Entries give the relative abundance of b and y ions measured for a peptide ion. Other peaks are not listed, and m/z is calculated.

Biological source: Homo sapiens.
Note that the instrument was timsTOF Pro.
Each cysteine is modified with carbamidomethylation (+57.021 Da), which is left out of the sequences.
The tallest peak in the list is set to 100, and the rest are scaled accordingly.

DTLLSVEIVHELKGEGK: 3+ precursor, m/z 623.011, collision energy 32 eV
330.166 45 b3
390.198 67 y4
443.250 38 b4
555.319 57 y10^2+
619.841 58 y11^2+
669.375 54 y12^2+
675.369 34 b12^2+
712.891 100 y13^2+
760.420 42 y7
769.433 85 y14^2+
897.479 21 y8

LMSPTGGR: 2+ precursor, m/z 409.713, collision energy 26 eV
245.132 48 b2
390.210 23 y4
487.262 29 y5
574.294 100 y6
705.335 18 y7

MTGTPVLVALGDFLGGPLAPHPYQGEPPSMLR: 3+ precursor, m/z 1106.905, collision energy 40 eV
391.165 100 b4
587.286 49 b6
700.370 27 b7
700.381 98 y6
799.438 76 b8
923.967 21 y17^2+
983.559 84 b10
1040.581 63 b11
1140.068 74 y21^2+
1168.578 10 y22^2+
1225.120 87 y23^2+
1310.173 51 y25^2+

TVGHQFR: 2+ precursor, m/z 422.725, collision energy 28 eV
322.187 37 y2
450.246 52 y3
587.305 45 y4
644.326 100 y5
743.395 29 y6

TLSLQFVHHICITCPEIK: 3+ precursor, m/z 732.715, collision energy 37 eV
302.171 49 b3
486.292 49 y4
704.347 56 y11^2+
747.371 97 y6
827.416 33 y13^2+
860.455 28 y7
891.445 75 y14^2+
991.503 100 y16^2+
1020.485 16 y8
1025.516 31 b17^2+
1048.045 19 y17^2+
1133.569 31 y9
1270.628 27 y10

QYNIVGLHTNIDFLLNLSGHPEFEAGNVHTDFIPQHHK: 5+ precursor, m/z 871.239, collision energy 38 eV
406.172 66 b3
421.231 53 y3
463.248 63 b8^2+
519.256 57 b4
618.325 68 b5
627.336 23 b11^2+
630.318 51 y10^2+
646.342 39 y5
758.383 39 b13^2+
759.426 35 y6
788.430 58 b7
814.925 44 b14^2+
865.424 100 y15^2+
906.494 23 y7
925.489 21 b8
1021.521 55 y8
1052.006 39 y18^2+
1057.057 56 b19^2+
1122.569 49 y9
1140.580 31 b10
1149.046 83 y20^2+
1192.562 46 y21^2+
1238.635 32 b22^2+
1259.628 26 y10
1358.696 27 y11
1362.667 85 y24^2+

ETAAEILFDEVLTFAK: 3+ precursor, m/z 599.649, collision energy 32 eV
302.135 87 b3
365.218 70 y3
373.172 64 b4
466.266 100 y4
502.214 53 b5
579.350 68 y5
615.298 86 b6
678.419 45 y6
728.383 53 b7
807.461 85 y7
922.488 71 y8
990.478 41 b9
1069.556 40 y9

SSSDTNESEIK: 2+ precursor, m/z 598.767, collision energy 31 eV
476.271 100 y4
478.178 71 b5
605.314 91 y5
719.357 22 y6
820.405 62 y7
935.432 60 y8
1022.464 6 y9